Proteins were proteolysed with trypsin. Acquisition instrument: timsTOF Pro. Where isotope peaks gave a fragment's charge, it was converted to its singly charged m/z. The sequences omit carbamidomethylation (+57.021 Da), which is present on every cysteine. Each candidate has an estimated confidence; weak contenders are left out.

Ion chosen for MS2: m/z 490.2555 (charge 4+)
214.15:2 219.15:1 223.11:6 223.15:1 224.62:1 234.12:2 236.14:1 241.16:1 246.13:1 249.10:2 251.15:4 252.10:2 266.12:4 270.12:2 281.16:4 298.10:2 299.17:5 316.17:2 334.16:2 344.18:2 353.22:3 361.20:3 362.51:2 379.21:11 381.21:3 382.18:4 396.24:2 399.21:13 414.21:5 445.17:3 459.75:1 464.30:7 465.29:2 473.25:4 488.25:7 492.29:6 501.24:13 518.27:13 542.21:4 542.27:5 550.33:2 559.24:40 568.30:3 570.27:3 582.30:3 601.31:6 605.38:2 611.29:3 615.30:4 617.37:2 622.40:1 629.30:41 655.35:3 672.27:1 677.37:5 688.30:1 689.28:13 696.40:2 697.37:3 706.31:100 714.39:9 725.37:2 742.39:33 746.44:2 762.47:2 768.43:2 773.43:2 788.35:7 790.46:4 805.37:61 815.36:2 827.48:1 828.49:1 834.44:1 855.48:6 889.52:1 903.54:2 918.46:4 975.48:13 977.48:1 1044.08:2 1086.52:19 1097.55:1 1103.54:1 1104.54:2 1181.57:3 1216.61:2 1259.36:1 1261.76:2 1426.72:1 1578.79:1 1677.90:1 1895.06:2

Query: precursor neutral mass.
1956.993 Da. Working: subtract the proton mass 1.00728 from the m/z, then multiply by 4.

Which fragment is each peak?
399.21 y(3), 559.24 y(4), 706.31 y(5), 805.37 y(6), 918.46 y(7), 975.48 y(8), 488.25 y(8) 2+, 1103.54 y(9), 1216.61 y(10), 501.24 b(4), 629.30 b(5), 742.39 b(6), 855.48 b(7), 382.18 y(3)-NH3, 542.21 y(4)-NH3, 688.30 y(5)-H2O, 689.28 y(5)-NH3, 788.35 y(6)-NH3, 1086.52 y(9)-NH3, 611.29 b(5)-H2O, 725.37 b(6)-NH3, 223.11 a(2), 473.25 a(4), 601.31 a(5), 714.39 a(6), 827.48 a(7), 223.15 internal-LH-CO, 251.15 internal-LH, 266.12 internal-HQ, 298.10 internal-CH, 299.17 internal-LQG, 379.21 internal-LHQ, 414.21 internal-YLH, 445.17 internal-FCH, 492.29 internal-LHQI, 542.27 internal-YLHQ, 1104.54 y(9) 13C

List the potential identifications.
SYLHQILQGIVFCHSR, 0.99

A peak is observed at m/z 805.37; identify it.
That's y(6) at m/z 805.37, in other words the last 6 residues (VFCHSR), charge 1+.

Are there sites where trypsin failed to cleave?
It has none.

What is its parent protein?
Cyclin-dependent kinase 1 (Cdk1, P11440), residues 107 to 122 (shared; other genes: 1).

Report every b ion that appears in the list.
b4, b5, b6 and b7.